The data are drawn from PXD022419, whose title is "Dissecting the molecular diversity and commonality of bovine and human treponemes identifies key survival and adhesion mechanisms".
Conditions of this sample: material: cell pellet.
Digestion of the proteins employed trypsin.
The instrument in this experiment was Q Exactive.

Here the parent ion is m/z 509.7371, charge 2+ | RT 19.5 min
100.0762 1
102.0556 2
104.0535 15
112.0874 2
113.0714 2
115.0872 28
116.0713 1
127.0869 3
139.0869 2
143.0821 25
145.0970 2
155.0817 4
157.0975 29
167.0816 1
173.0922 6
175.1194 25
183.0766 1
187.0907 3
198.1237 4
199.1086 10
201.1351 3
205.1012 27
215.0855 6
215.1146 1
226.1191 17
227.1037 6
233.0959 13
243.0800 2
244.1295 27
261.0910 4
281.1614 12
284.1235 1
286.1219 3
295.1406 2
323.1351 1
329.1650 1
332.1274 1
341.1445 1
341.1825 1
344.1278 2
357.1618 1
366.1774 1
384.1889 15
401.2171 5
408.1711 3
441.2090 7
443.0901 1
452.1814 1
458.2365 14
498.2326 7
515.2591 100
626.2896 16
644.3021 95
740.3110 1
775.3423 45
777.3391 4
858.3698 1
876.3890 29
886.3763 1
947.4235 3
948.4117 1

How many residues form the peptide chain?
10 residues in total.

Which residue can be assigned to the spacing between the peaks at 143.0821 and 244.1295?
Gap of 101.0474 observed, consistent with residue mass 101.0477 for threonine (T).

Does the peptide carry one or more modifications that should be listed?
No modifications to list.

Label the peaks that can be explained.
175.1194	y1
401.2171	y3
458.2365	y4
515.2591	y5
644.3021	y6
775.3423	y7
876.3890	y8
947.4235	y9
143.0821	b2
244.1295	b3
384.1889	y3-NH3
441.2090	y4-NH3
498.2326	y5-NH3
626.2896	y6-H2O
226.1191	b3-H2O
357.1618	b4-H2O
115.0872	a2
127.0869	internal GP-CO
145.0970	internal AT-CO
155.0817	internal GP
173.0922	internal AT
199.1086	internal PE-CO
205.1012	internal TM-CO
215.0855	internal TM-H2O
227.1037	internal PE
233.0959	internal TM
243.0800	internal ME-H2O
261.0910	internal ME
284.1235	internal GPE
341.1445	internal EGGP
102.0556	Imm-E
104.0535	Imm-M
112.0874	Imm-R-NH3

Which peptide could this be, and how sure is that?
AATMEGGPER
How sure: secure

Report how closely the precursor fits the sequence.
The error is +4.6 ppm, given a calculated m/z of 509.7347.